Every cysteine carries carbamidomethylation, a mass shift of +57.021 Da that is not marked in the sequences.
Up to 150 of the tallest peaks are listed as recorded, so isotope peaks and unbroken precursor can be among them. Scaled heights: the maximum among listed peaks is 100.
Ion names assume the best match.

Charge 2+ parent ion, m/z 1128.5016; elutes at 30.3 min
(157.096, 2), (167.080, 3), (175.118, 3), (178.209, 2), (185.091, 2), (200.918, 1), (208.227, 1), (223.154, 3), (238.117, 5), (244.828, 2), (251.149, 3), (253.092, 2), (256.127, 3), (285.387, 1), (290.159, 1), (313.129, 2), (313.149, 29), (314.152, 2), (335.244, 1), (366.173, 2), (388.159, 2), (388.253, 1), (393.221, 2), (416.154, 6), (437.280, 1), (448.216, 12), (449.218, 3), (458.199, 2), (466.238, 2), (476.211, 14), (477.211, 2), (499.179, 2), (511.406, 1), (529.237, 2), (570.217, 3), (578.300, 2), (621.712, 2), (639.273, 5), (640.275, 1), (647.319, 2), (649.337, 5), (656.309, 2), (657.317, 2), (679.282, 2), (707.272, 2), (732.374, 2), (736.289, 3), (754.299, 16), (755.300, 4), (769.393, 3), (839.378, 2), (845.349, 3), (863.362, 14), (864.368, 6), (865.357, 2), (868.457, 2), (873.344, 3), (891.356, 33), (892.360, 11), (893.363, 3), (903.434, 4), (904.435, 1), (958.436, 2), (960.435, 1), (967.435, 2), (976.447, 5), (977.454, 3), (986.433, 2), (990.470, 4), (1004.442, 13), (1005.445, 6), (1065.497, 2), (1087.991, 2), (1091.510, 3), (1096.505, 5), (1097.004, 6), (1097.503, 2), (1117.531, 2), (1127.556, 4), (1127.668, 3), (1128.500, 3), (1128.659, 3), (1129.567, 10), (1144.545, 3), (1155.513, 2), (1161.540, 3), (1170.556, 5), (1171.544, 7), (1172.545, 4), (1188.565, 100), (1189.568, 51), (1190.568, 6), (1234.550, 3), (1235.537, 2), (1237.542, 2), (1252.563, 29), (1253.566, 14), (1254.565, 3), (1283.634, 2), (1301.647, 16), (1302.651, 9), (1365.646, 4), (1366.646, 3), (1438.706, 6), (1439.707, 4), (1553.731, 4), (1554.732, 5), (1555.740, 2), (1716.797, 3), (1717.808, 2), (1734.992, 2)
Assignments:
- 175.118: y(1)
- 393.221: y(3)
- 578.300: y(5)
- 649.337: y(6)
- 967.435: y(9)
- 1155.513: y(11)
- 1252.563: y(12)
- 1365.646: y(13)
- 185.091: b(2)
- 256.127: b(3)
- 313.149: b(4)
- 476.211: b(5)
- 639.273: b(6)
- 754.299: b(7)
- 891.356: b(8)
- 1004.442: b(9)
- 732.374: y(7)-CH4SO
- 903.434: y(9)-CH4SO
- 990.470: y(10)-CH4SO
- 1091.510: y(11)-CH4SO
- 1188.565: y(12)-CH4SO
- 1234.550: y(12)-H2O
- 1235.537: y(12)-NH3
- 1301.647: y(13)-CH4SO
- 1438.706: y(14)-CH4SO
- 1553.731: y(15)-CH4SO
- 1716.797: y(16)-CH4SO
- 167.080: b(2)-H2O
- 238.117: b(3)-H2O
- 458.199: b(5)-H2O
- 736.289: b(7)-H2O
- 873.344: b(8)-H2O
- 986.433: b(9)-H2O
- 157.096: a(2)
- 448.216: a(5)
- 863.362: a(8)
- 976.447: a(9)
- 1096.505: prec-CH4SO++
- 1128.500: prec++
- 223.154: int(HL-CO)
- 251.149: int(HL)
- 253.092: int(DH)
- 366.173: int(DHL)
- 416.154: int(YDH)
- 499.179: int(GYYD)
- 529.237: int(YDHL)
- 314.152: b(4) M+1
- 449.218: a(5) M+1
- 477.211: b(5) M+1
- 640.275: b(6) M+1
- 755.300: b(7) M+1
- 864.368: a(8) M+1
- 892.360: b(8) M+1
- 893.363: b(8) M+2
- 904.435: y(9)-CH4SO M+1
- 977.454: a(9) M+1
- 1005.445: b(9) M+1
- 1097.004: prec-CH4SO++ M+1
- 1097.503: prec-CH4SO++ M+2
- 1189.568: y(12)-CH4SO M+1
- 1190.568: y(12)-CH4SO M+2
- 1253.566: y(12) M+1
- 1254.565: y(12) M+2
- 1302.651: y(13)-CH4SO M+1
- 1366.646: y(13) M+1
- 1439.707: y(14)-CH4SO M+1
- 1554.732: y(15)-CH4SO M+1
- 1555.740: y(15)-CH4SO M+2
- 1717.808: y(16)-CH4SO M+1
Suggested sequence: (+26.02)-ASAGYYDHLPTSGNM(+15.99)AGQAFR
Assignment confidence: 90%
PTMs: an acetaldehyde adduct on the N-terminus and oxidation on M15
Calculated mass: 2255.0066 Da
Explained intensity: 84%
Bonds covered: 14 of 20
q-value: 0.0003

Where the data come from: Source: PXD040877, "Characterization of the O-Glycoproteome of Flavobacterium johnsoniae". The biological source of the sample is Flavobacterium johnsoniae UW101. Recorded for this sample: strain: UW101; material: soluble fraction; extract: SDS-PAGE gel bands, trypsin digest. The digesting enzyme was trypsin. Data acquired on Orbitrap Fusion Lumos.